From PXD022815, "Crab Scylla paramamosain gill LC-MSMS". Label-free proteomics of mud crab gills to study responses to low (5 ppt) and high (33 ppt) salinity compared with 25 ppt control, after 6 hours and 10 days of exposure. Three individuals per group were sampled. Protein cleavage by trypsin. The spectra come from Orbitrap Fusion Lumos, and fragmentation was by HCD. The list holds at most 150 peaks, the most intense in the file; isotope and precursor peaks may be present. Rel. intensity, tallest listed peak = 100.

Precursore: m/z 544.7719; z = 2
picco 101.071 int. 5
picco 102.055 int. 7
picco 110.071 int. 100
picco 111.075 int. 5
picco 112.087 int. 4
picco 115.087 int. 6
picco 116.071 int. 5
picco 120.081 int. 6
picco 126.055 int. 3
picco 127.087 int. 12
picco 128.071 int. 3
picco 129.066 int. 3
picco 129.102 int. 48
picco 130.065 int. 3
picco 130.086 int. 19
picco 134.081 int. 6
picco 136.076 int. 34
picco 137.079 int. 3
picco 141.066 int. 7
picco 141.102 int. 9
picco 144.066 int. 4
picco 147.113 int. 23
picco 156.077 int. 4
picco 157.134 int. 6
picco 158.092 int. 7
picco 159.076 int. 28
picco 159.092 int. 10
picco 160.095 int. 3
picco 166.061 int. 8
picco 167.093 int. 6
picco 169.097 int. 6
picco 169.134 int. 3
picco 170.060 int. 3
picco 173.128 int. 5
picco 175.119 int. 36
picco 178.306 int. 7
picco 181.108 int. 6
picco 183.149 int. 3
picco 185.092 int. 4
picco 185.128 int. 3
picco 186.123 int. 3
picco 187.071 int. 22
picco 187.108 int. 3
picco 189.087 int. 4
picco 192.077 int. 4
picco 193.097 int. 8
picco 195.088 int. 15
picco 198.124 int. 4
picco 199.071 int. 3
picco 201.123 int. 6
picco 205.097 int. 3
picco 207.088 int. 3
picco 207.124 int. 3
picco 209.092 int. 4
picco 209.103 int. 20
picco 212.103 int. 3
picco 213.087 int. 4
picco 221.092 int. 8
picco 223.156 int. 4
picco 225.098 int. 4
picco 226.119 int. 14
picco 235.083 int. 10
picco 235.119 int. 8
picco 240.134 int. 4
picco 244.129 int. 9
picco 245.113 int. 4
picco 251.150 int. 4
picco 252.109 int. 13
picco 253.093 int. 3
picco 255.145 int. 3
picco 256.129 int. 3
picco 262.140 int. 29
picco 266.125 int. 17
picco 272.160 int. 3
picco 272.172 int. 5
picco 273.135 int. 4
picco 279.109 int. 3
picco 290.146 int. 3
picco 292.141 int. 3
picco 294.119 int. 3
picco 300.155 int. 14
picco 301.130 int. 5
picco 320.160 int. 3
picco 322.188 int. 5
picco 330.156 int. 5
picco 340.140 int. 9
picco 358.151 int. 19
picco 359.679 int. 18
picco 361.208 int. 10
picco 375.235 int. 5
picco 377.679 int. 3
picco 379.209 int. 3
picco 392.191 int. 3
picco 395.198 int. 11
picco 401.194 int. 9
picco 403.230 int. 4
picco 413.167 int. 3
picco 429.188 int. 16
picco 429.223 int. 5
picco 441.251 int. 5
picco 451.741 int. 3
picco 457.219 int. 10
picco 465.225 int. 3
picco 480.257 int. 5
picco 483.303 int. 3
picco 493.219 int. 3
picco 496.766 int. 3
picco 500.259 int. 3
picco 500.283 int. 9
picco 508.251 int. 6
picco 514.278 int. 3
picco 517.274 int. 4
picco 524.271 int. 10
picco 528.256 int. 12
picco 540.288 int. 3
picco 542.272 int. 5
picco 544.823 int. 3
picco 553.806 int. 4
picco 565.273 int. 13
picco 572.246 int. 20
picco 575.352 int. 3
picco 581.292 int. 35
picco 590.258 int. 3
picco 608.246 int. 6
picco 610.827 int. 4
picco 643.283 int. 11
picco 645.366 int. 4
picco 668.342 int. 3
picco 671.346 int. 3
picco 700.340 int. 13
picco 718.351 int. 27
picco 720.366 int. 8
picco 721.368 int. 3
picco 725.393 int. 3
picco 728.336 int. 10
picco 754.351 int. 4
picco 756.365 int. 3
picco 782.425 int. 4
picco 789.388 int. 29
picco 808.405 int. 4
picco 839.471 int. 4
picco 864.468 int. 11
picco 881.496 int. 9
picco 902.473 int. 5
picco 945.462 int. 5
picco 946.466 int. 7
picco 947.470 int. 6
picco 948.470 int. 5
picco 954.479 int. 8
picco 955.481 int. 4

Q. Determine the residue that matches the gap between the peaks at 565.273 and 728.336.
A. Measured gap 163.063 versus residue mass 163.063: a match to tyrosine (Y).

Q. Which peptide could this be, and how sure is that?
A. DAIAHGYVDK (very strong, 99%)

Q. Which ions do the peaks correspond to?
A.
- 147.113: y1
- 262.140: y2
- 361.208: y3
- 524.271: y4
- 581.292: y5
- 718.351: y6
- 359.679: y6^2
- 789.388: y7
- 395.198: y7^2
- 902.473: y8
- 451.741: y8^2
- 187.071: b2
- 300.155: b3
- 508.251: b5
- 565.273: b6
- 728.336: b7
- 129.102: y1-H2O
- 130.086: y1-NH3
- 244.129: y2-H2O
- 245.113: y2-NH3
- 700.340: y6-H2O
- 159.076: a2
- 272.160: a3
- 480.257: a5
- 157.134: internal-AI-CO
- 167.093: internal-HG-CO
- 181.108: internal-AH-CO
- 185.128: internal-AI
- 193.097: internal-GY-CO
- 195.088: internal-HG
- 209.103: internal-AH
- 221.092: internal-GY
- 266.125: internal-AHG
- 320.160: internal-GYV
- 322.188: internal-IAH
- 358.151: internal-HGY
- 379.209: internal-IAHG
- 429.188: internal-AHGY
- 457.219: internal-HGYV
- 110.071: immonium H
- 136.076: immonium Y
- 111.075: immonium H isotope
- 137.079: immonium Y isotope

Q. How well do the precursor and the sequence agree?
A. Theory gives m/z 544.7722; the error is then -0.5 ppm.

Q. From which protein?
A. Tyrosinase copper-binding domain-containing protein (O3P69_004988, A0AAW0UDF1), residues 311 to 320 (not unique: other genes encoding it, 3).

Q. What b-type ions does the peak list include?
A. b2, b3, b5, b6 and b7.

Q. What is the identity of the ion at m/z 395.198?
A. mz=395.198; ion=y7^2; description=the last 7 residues (AHGYVDK), charge 2+